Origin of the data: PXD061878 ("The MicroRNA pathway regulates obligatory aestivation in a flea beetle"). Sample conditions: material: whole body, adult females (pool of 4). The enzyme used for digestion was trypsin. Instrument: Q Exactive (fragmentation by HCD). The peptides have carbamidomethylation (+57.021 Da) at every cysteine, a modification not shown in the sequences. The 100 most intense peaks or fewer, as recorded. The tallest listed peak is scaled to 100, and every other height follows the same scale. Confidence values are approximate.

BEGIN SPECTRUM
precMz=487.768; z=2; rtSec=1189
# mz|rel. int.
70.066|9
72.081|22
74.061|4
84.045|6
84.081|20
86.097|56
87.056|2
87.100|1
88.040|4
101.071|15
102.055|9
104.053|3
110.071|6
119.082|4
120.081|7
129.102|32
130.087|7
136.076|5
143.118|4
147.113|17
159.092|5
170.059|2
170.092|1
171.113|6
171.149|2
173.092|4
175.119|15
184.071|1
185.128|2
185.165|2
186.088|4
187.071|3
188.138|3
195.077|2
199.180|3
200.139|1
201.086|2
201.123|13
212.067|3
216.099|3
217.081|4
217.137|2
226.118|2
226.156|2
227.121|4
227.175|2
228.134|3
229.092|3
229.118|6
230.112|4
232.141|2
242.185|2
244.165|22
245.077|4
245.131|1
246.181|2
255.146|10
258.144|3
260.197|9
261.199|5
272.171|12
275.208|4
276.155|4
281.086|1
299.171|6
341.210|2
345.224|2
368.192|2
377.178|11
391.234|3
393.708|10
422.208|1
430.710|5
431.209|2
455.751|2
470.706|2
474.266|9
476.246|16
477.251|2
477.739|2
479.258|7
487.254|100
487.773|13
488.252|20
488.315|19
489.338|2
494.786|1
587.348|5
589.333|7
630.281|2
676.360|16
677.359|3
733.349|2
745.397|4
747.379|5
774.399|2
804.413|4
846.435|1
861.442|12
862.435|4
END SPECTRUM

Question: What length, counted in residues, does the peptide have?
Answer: Peptide length = 9 residues.

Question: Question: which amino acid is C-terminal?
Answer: That is arginine (R).

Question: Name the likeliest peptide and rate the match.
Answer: IGQSIVSDR
Chance of being right: 0.99
Competing matches: n/a

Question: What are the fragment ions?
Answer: 72.081 Imm-V, 84.045 Imm-Q-NH3, 86.097 Imm-L/I, 87.100 Imm-L/I 13C, 88.040 Imm-D, 101.071 Imm-Q, 143.118 a2, 171.113 b2, 175.119 y1, 230.112 y4-NH3 2+, 299.171 b3, 368.192 b4-H2O, 377.178 y3, 393.708 y7-H2O 2+, 476.246 y4, 477.251 y4 13C, 479.258 precursor-NH3 2+, 589.333 y5, 676.360 y6, 677.359 y6 13C, 804.413 y7, 861.442 y8